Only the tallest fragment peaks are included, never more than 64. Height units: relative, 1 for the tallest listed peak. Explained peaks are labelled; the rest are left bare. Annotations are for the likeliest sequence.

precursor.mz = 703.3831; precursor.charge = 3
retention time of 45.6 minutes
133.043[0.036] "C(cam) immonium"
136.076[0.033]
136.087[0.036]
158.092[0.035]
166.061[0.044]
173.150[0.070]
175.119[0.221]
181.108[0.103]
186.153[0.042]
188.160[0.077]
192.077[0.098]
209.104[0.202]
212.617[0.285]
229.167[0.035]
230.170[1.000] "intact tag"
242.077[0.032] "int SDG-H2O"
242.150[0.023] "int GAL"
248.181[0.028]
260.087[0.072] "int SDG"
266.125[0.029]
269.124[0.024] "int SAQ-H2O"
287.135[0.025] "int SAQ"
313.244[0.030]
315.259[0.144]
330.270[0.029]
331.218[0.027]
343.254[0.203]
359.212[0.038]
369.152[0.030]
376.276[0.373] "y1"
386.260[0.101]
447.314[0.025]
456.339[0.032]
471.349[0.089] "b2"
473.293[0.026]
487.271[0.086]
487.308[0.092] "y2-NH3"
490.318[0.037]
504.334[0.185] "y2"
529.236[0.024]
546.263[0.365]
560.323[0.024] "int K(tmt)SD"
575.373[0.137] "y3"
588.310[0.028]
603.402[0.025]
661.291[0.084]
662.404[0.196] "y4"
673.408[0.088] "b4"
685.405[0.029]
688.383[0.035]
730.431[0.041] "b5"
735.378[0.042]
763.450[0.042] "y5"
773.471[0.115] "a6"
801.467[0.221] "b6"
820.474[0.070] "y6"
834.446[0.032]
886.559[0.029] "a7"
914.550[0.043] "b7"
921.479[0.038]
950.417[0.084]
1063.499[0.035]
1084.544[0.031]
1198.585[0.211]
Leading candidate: LK(tmt)SDGALVDC(cam)GTSAQK(tmt) (confidence 0.99)
Mods: a TMT 6/10/11-plex tag on K2, carbamidomethylation on C10 and a TMT 6/10/11-plex tag on K16
Bond coverage: 11 of 15
Protein's organism: Mus musculus
Order not shown by the fragments: L1-K2, S3-D4, V8-C10

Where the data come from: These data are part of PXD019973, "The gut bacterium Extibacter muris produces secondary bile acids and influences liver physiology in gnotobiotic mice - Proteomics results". The sample derives from Mus musculus. Conditions of this sample: material: liver. The protein sample was treated with trypsin for digestion. Acquisition was done on Q Exactive HF.